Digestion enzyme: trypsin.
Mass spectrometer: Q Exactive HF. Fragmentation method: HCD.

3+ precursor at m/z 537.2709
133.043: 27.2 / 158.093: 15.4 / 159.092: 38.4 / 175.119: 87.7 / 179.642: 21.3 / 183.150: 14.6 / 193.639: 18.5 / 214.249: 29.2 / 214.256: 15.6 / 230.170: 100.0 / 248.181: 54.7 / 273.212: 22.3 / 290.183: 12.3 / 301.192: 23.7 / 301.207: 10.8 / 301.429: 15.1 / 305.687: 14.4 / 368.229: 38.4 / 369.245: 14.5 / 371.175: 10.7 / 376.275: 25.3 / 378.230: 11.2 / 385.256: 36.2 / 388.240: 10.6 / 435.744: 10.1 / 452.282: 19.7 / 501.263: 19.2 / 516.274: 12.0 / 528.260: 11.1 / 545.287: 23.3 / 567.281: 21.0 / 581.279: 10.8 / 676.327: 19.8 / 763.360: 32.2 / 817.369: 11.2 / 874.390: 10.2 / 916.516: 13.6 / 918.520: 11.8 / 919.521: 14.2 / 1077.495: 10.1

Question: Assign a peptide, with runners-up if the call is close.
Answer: [+229.1629]-RM[+15.9949]WQSMC[+57.0215]PLR
Probability correct: 99%

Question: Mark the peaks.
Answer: 230.170 is cleaved tag, 175.119 is y1, 159.092 is imm. W, 368.229 is y3-NH3, 385.256 is y3, 763.360 is y6, 133.043 is imm. C(cam), 545.287 is y4, 676.327 is y5, 193.639 is b1(2+), 158.093 is y1-NH3, 528.260 is y4-NH3, 371.175 is int(C[+57.0215]PL), 874.390 is y7-NH3, 1077.495 is y8

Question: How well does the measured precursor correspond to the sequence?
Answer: The computed m/z is 537.2703; the error is therefore +1.2 ppm.

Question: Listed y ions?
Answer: y1, y3, y4, y5, y6 and y8.

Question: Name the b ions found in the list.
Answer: b1.